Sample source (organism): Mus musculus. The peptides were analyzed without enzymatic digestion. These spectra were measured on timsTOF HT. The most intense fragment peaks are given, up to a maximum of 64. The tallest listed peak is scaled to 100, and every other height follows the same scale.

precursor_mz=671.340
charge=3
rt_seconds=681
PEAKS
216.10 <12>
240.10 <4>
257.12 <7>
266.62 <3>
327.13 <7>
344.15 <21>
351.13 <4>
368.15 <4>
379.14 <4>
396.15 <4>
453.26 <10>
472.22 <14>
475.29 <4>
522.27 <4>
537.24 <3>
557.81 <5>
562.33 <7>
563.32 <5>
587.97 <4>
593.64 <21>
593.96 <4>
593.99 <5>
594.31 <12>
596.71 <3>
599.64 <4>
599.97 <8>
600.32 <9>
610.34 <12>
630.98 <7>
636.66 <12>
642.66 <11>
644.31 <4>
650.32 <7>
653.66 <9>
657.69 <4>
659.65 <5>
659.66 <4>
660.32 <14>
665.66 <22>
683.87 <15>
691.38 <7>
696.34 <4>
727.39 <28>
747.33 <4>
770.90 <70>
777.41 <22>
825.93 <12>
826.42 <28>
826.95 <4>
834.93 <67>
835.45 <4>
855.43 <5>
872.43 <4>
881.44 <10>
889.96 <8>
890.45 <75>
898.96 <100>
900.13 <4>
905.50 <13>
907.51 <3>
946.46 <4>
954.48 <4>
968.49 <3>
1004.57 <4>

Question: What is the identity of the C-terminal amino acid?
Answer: K, that is, lysine.

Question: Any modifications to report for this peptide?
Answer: No modification to report.

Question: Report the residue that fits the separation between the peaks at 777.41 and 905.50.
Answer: Spacing 128.09 -> lysine (K), residue mass 128.09.

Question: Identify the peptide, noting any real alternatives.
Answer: SQQQSSFSQVKSQSSQLK
Match confidence: 99%
Other contenders: none found

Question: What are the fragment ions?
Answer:
ion	m/z
y16 2+	898.96
y16-NH3 2+	890.45
y14 2+	770.90
y15 2+	834.93
y13 2+	727.39
y15-NH3 2+	826.42
y7	777.41
precursor-NH3 3+	665.66
b3	344.15
y12 2+	683.87
b4	472.22
y8	905.50
y11 2+	610.34
b2	216.10
y15-H2O 2+	825.93
y8 2+	453.26
y16 3+ iso1	599.97
y16-H2O 2+	889.96
y5	562.33
internal QQ	257.12
b3-NH3	327.13
y10-H2O 2+	557.81
y16 3+	599.64
y9	1004.57
y17-NH3 2+	954.48
y4	475.29